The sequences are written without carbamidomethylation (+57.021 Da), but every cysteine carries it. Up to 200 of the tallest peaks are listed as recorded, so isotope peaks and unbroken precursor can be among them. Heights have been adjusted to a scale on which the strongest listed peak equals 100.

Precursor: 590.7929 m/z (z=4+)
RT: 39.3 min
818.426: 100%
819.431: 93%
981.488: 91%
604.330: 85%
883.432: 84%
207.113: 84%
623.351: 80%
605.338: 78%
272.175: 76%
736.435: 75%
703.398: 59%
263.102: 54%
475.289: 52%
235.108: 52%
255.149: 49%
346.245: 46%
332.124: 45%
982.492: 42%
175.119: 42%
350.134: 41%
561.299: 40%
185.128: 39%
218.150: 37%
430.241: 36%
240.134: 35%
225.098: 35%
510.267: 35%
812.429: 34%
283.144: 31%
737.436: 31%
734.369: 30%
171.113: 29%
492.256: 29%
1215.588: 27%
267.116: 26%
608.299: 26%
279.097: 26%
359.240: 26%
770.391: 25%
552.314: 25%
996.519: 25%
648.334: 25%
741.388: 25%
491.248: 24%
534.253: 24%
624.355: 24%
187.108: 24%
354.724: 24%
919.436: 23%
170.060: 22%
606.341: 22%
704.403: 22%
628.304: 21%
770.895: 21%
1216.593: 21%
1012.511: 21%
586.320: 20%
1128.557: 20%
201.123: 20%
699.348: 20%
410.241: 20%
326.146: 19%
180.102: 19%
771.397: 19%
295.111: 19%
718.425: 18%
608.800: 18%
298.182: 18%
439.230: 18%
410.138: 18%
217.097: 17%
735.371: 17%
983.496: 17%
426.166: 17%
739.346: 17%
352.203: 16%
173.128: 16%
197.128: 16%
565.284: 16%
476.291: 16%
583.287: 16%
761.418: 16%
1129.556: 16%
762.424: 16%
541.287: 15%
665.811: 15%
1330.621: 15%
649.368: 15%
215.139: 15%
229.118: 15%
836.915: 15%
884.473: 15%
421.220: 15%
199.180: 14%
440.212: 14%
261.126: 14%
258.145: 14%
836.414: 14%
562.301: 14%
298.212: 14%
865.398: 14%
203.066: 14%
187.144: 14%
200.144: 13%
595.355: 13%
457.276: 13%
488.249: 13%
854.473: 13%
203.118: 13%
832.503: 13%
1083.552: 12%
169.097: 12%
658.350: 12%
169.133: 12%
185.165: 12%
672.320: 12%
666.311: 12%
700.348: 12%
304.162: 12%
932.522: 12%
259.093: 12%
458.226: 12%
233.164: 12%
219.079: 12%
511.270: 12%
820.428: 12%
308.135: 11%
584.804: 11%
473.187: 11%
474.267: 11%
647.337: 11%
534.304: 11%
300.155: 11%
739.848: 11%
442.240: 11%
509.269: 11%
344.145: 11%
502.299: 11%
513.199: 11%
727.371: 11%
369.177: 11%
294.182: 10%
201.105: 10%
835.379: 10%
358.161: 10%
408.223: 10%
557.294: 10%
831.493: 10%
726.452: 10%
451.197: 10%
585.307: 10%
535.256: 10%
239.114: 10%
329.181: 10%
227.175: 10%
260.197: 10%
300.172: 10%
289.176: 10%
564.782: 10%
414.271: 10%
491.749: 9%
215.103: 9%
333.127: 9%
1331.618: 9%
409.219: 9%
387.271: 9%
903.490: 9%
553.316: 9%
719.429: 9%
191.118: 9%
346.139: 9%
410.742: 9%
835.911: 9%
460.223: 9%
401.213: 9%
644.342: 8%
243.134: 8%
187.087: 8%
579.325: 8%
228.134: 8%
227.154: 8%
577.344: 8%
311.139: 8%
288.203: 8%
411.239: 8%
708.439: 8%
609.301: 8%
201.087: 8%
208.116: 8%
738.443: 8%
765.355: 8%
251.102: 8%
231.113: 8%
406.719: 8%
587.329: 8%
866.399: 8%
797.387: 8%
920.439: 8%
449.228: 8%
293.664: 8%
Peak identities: y2 = 218.150 | y3 = 346.245 | y4 = 475.289 | y5 = 604.330 | y6 = 703.398 | y6(2+) = 352.203 | y7 = 818.426 | y8 = 981.488 | y8(2+) = 491.248 | y9 = 1128.557 | y9(2+) = 564.782 | y10 = 1215.588 | y10(2+) = 608.299 | y11 = 1330.621 | y11(2+) = 665.811 | y12(2+) = 739.346 | b2 = 185.128 | b4 = 409.219 | b5 = 510.267 | b6 = 623.351 | b7 = 736.435 | b8(2+) = 442.240 | y2-17 = 201.123 | y4-18 = 457.276 | y5-18 = 586.320 | y5-18(2+) = 293.664 | b5-18 = 492.256 | b7-18 = 718.425 | a6 = 595.355 | a7 = 708.439 | SHT-18 internal = 308.135 | SHT internal = 326.146 | EKA internal = 329.181 | FDS-18 internal = 332.124 | DVE internal = 344.145 | FDS internal = 350.134 | VEE internal = 358.161 | M[Oxidation]FD internal = 410.138 | FYD internal = 426.166 | LSHT internal = 439.230 | EEKA internal = 458.226 | DVEE internal = 473.187 | DSFY internal = 513.199 | FDS-18 internal 13C = 333.127 | y4 13C = 476.291 | y8(2+) 13C = 491.749 | b5 13C = 511.270 | y5-18 13C = 587.329 | y10(2+) 13C = 608.800 | y10(2+) 13C2 = 609.301 | b6 13C = 624.355 | y11(2+) 13C = 666.311 | y6 13C = 704.403 | b7-18 13C = 719.429 | b7 13C = 737.436 | b7 13C2 = 738.443 | y12(2+) 13C = 739.848 | y7 13C = 819.431 | y7 13C2 = 820.428 | y8 13C = 982.492 | y8 13C2 = 983.496 | y9 13C = 1129.556 | y10 13C = 1216.593 | y11 13C = 1331.618
Shortlist:
1) ALSHTLLM[Oxidation]FDSFYDVEEKAK [99%]
Chemical formula: C107H162N24O34S | Mass error: +0.8 ppm | Intensity explained: 41% | Source protein: Aconitate hydratase B (acnB, B6EL27) | Location: 118-137 | Protein's organism: Aliivibrio salmonicida | Neutral mass: 2359.142 Da | Stretches of unproven order: A1-L2, S3-H4, A19-K20

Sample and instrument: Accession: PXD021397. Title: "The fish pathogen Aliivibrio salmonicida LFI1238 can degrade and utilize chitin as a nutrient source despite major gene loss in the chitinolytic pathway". Organism(s): Aliivibrio salmonicida LFI1238. The sample: strain: LFI1238; medium: minimal medium with 1% beta-chitin as sole carbon source; time: mid-exponential phase. The peptides result from digestion with trypsin. The mass spectrometer used was Q Exactive, with HCD as the fragmentation method.